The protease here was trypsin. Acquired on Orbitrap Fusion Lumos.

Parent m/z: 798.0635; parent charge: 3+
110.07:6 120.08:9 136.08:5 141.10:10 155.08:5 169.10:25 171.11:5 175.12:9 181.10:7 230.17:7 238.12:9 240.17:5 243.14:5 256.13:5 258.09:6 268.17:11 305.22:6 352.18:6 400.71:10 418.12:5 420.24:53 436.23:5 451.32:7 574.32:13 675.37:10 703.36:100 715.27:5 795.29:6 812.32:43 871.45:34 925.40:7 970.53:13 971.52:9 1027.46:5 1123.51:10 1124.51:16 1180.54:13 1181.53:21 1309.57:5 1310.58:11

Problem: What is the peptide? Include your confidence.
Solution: {"[+304.2071]-DPGEPAVLEGPTLPC[+57.0215]C[+57.0215]YGR": "99%"}

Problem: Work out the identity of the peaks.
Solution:
- 136.08: immonium Y
- 141.10: PA-CO internal
- 155.08: PG internal
- 169.10: PA internal
- 171.11: AV internal
- 175.12: y1
- 238.12: GPT-H2O internal
- 243.14: LE internal
- 256.13: GPT internal
- 258.09: PC[+57.0215] internal
- 268.17: PAV internal
- 305.22: cleaved tag
- 418.12: PC[+57.0215]C[+57.0215] internal
- 420.24: b1
- 574.32: b3
- 675.37: a4
- 703.36: b4
- 715.27: y5
- 795.29: y6-NH3
- 812.32: y6
- 871.45: b6
- 925.40: y7
- 970.53: b7
- 1123.51: y9
- 1180.54: y10
- 1309.57: y11

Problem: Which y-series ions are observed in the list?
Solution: y1, y5, y6, y7, y9, y10 and y11.

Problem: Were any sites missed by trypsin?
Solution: Zero missed sites.